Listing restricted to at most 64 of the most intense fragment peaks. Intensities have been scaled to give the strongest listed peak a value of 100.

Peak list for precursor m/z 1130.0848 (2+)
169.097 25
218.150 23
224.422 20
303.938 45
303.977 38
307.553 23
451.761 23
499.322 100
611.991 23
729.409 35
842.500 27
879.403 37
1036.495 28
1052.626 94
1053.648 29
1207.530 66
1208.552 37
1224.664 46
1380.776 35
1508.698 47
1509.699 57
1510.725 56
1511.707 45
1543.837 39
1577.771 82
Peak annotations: 218.15 y2 +AK, 499.32 y5 +PAI, 729.41 y7 +TE, 842.50 y8 +L, 1052.63 y10 +PI, 1224.66 y12 +GD, 1380.78 y14 +GV, 1543.84 y15 +Y, 879.40 b7, 1207.53 b11, 169.10 PA internal
Putative peptide: IC[Carbamidomethyl]AENKYGVGDPILTEPAIAK, probable, 90%
Modified residues: carbamidomethylation on C2 | Molecular formula: C100H163N25O32S | Monoisotopic mass: 2258.1617 Da | Error: -2.9 ppm | Backbone bonds with an ion: 8 of 20 | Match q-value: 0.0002 | Source protein: Titin (Ttn, A2ASS6) | Position in protein: 21251-21271 | Taxon: Mus musculus | Stretches of unproven order: I1-K6, G8-V9, G10-D11, P12-I13, T15-E16, P17-I19, A20-K21

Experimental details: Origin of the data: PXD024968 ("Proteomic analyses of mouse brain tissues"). Species of origin: Mus musculus. Tissue proteins run briefly into an SDS-PAGE gel, single band excised, trypsin digested; label-free shotgun LC-MS/MS on a Q Exactive HF; Mascot search against mouse SwissProt. The proteins underwent trypsin digestion. Run on Q Exactive HF, fragmented with HCD.